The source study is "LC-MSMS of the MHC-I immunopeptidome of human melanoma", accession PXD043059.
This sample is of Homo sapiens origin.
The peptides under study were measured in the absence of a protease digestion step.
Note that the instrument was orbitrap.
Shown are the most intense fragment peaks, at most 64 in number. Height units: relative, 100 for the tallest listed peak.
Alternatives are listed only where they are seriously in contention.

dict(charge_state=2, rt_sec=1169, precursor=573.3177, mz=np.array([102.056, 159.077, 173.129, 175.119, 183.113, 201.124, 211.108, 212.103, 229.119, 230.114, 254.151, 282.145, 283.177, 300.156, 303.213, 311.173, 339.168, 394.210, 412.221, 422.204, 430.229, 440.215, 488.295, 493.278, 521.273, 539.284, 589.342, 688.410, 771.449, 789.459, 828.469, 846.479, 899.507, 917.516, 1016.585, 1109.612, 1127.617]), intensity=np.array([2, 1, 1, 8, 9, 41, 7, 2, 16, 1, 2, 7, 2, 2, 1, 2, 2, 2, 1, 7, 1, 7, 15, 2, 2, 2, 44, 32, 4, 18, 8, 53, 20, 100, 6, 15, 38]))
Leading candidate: EVAGTVTGQKR
Reliability: secure, 99%
Next best: none
PTMs: none | Theoretical neutral mass: 1144.6200 Da | Precursor mass error: +0.7 ppm | Share of listed intensity explained: 83% | Cleavages seen: 9 of 10 | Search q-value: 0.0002 | Taxon: Homo sapiens | Order not fixed by the main ion series: G8-Q9
Annotated peaks: 917.516 (y9), 846.479 (y8), 589.342 (y5), 201.124 (a2), 688.410 (y6), 899.507 (y9-H2O), 789.459 (y7), 229.119 (b2), 488.295 (y4), 828.469 (y8-H2O), 175.119 (y1), 282.145 (b3-H2O), 440.215 (b5-H2O), 211.108 (b2-H2O), 1016.585 (y10), 771.449 (y7-H2O), 339.168 (b4-H2O), 300.156 (b3), 212.103 (AGT-H2O internal), 539.284 (b6-H2O), 102.056 (a1), 303.213 (y2), 159.077 (GT internal), 230.114 (AGT internal)